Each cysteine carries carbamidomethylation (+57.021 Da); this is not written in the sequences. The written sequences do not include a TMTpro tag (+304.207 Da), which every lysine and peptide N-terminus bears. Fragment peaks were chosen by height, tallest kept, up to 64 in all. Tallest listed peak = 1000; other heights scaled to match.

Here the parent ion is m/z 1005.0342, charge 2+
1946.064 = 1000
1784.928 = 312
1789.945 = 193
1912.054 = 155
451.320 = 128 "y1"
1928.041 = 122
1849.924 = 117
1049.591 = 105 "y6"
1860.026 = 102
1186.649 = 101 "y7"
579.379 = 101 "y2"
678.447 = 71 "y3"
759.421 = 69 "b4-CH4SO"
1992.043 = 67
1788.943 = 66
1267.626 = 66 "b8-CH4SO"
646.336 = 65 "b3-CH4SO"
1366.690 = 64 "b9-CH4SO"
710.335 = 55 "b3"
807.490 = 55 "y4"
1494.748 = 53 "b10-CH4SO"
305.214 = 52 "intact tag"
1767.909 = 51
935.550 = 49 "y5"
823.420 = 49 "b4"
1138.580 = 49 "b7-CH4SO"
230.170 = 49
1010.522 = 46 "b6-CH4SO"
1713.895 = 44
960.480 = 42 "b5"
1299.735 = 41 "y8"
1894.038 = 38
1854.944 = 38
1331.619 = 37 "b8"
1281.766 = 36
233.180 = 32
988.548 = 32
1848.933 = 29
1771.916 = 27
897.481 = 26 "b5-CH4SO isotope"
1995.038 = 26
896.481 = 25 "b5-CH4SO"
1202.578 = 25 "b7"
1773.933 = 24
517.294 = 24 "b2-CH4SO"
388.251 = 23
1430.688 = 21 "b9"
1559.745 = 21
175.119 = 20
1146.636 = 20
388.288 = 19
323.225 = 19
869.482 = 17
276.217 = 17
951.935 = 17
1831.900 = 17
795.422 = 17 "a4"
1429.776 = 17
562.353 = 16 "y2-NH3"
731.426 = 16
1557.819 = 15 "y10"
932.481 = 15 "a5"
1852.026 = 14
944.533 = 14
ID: M(ox)EELHNQEVQK - 99%
Calculated mass: 2008.0545 Da; Precursor error: -0.3 ppm; Explained intensity: 34%; Bonds covered: 9 of 10; Species: Python bivittatus; Stretches of unproven order: none

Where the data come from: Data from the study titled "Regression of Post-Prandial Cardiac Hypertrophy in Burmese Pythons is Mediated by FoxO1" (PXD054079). The sample was prepared from Python bivittatus. Sample details: material: heart ventricle tissue; mixed: pooled feeding timepoints (TMT multiplex). For digestion, trypsin was used. Acquisition instrument: Q Exactive HF-X. Peaks come from MaxQuant's processed lists, in which most multiply charged fragments are given as 1+.